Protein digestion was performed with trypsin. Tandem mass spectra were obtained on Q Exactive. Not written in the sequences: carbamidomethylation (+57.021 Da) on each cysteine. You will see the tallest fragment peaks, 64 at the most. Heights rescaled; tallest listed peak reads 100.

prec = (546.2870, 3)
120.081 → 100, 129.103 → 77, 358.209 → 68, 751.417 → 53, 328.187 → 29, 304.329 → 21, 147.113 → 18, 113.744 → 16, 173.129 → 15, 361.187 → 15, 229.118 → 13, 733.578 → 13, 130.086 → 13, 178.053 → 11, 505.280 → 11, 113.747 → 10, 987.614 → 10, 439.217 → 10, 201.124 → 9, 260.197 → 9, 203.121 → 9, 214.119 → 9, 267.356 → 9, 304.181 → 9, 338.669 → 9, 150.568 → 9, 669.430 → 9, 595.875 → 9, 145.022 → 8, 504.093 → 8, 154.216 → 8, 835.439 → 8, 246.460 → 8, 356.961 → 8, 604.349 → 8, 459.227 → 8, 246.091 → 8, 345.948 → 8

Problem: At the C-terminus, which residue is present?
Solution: Lysine, i.e. K.

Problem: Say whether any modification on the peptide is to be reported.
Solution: No, none.

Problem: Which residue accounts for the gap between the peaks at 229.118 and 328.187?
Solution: Difference 99.069, in line with valine (V) (residue mass 99.068).

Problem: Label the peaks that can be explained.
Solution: y1 147.113, y2 260.197, y4 505.280, y5 604.349, y6 751.417, b2 229.118, b3 328.187, b4 459.227, y1-H2O 129.103, y1-NH3 130.086, a2 201.124, int. VN 214.119, int. NM 246.091, int. FVN 361.187, immonium F 120.081

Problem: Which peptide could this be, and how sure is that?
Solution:
1. LDVMANELFVNMLK (very high)

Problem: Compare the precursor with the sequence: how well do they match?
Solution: Since the calculated m/z is 546.2861, the error works out to +1.7 ppm.

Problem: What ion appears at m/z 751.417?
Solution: Ion y6 is the peak at m/z 751.417: the last 6 residues (FVNMLK), charge 1+.

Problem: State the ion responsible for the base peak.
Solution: m/z 120.081 = immonium F; the immonium ion of phenylalanine.